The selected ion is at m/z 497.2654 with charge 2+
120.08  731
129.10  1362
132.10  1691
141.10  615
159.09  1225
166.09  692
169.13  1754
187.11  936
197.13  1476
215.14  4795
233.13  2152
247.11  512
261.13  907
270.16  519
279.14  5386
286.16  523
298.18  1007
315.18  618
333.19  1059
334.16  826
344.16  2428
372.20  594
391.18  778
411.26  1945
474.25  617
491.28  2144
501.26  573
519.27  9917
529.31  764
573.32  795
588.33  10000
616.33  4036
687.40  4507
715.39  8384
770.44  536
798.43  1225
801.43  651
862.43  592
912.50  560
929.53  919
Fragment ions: 588.33 [a5] | 519.27 [b4] | 715.39 [b6] | 279.14 [y2] | 215.14 [y2-CH4SO] | 687.40 [a6] | 616.33 [b5] | 344.16 [internal-PVM[+15.9949]] | 491.28 [a4] | 411.26 [y4-CH4SO] | 169.13 [internal-PV-CO] | 132.10 [y1] | 197.13 [internal-PV] | 159.09 [Imm-W] | 798.43 [b7-CH4SO] | 333.19 [b3] | 261.13 [y2-H2O] | 334.16 [internal-FW] | 391.18 [internal-GFW] | 120.08 [Imm-F] | 801.43 [y7-CH4SO] | 315.18 [b3-H2O] | 862.43 [b7] | 501.26 [b4-H2O] | 247.11 [internal-VM[+15.9949]]
Suggested sequence: KGFWPVM[+15.9949]L
Match confidence: secure, 99%
PTMs: oxidation on M7
Precursor mass error: +0.9 ppm
Intensity explained: 84%
Source protein: Protein dif-1 (dif-1, Q27257)
Position in protein: 263-270
Order not shown by the fragments: K1-F3

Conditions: The analysed material came from Caenorhabditis elegans. Recorded for this sample: strain: syp-4::ha(ie29); gfp::cosa-1(meIs8); genotype: HA-tagged SYP-4, GFP-tagged COSA-1; material: meiotic nuclei from germline; time: young adult (48 hours after L1); medium: peptone-enriched nematode growth medium with E. coli OP50; treatment: bait: anti-HA antibody (SYP-4::HA); extract: anti-HA immunoprecipitation, in-gel digestion. The proteins had been digested by chymotrypsin.